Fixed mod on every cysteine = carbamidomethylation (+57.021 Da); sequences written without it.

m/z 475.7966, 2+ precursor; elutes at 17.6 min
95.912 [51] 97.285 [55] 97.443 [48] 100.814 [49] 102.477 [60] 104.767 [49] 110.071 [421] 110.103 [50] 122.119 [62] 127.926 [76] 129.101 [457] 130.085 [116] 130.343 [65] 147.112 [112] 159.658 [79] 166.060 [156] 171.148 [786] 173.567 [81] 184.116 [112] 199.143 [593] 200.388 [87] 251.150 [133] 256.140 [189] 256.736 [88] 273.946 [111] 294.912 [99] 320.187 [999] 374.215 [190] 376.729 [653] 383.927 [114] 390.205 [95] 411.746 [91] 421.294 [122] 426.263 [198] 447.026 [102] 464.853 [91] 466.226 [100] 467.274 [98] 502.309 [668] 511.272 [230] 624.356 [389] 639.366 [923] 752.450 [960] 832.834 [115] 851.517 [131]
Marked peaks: 147.112 y(1) +K | 502.309 y(4) +QAR | 639.366 y(5) +H | 320.187 y(5)^2 | 752.450 y(6) +I | 376.729 y(6)^2 | 851.517 y(7) +V | 426.263 y(7)^2 | 199.143 b(2) +VV | 129.101 y(1)-H2O | 130.085 y(1)-NH3 | 171.148 a(2) | 251.150 int(IH) | 110.071 immonium H
Top candidate: VVIHQARK (almost certain)
Cleavages seen: 5 of 7; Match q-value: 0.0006; Source protein: Candidate beta-glycosyltransferase Glycosyltransferase family 2 protein (Fjoh_0111, A5FNR4); Residues: 194-201; Precursor neutral mass: 949.579 Da; Order not shown by the fragments: Q5-R7

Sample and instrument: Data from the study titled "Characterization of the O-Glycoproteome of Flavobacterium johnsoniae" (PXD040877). Organism: Flavobacterium johnsoniae UW101. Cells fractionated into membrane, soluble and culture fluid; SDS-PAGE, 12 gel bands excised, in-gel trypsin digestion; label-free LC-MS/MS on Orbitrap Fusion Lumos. Sample details: strain: UW101; extract: SDS-PAGE gel bands, trypsin digest. Digestion enzyme: trypsin. The instrument in this experiment was Orbitrap Fusion Lumos.